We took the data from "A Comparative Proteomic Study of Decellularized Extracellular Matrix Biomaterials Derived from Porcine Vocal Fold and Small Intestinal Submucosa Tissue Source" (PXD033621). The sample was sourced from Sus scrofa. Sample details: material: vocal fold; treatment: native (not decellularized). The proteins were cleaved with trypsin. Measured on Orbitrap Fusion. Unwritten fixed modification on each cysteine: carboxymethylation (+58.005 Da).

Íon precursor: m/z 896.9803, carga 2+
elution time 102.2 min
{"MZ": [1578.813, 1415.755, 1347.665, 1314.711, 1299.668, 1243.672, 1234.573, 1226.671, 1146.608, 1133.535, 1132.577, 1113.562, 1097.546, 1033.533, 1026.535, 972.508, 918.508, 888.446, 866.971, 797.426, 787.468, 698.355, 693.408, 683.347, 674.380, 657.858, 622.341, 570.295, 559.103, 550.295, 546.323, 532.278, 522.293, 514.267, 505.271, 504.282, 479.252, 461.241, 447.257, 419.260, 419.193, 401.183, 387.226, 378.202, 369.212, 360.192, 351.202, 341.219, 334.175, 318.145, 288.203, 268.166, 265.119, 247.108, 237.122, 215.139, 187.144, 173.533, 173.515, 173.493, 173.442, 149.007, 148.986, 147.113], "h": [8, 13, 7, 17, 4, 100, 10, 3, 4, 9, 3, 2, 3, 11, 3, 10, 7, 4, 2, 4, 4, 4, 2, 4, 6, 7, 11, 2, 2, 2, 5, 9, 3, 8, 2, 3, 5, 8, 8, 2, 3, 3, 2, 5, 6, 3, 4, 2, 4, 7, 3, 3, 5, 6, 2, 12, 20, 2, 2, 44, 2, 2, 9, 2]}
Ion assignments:
147.113: y1 +K
447.257: y4 +TQA
546.323: y5 +V
674.380: y6 +Q
787.468: y7 +L
918.508: y8 +M
1033.533: y9 +D
1146.608: y10 +L
1243.672: y11 +P
622.341: y11²⁺
1314.711: y12 +A
657.858: y12²⁺
1415.755: y13 +T
1578.813: y14 +Y
215.139: b2 +TI
378.202: b3 +Y
479.252: b4 +T
550.295: b5 +A
360.192: b3-H2O
461.241: b4-H2O
532.278: b5-H2O
187.144: a2
522.293: a5
237.122: internal YT-CO
247.108: internal YT-H2O
265.119: internal YT
341.219: internal LQV
570.295: internal PLDML
698.355: internal PLDMLQ
Best match: TIYTAPLDMLQVTQAK [confident]
Formula: C80H133N19O25S; Calculated mass: 1791.9441 Da; Mass error: +1.1 ppm; Intensity explained: 61%; Backbone bonds with an ion: 12 of 15; Precursor neutral mass: 1791.946 Da; Residues the ladder does not order: T1-I2, T13-A15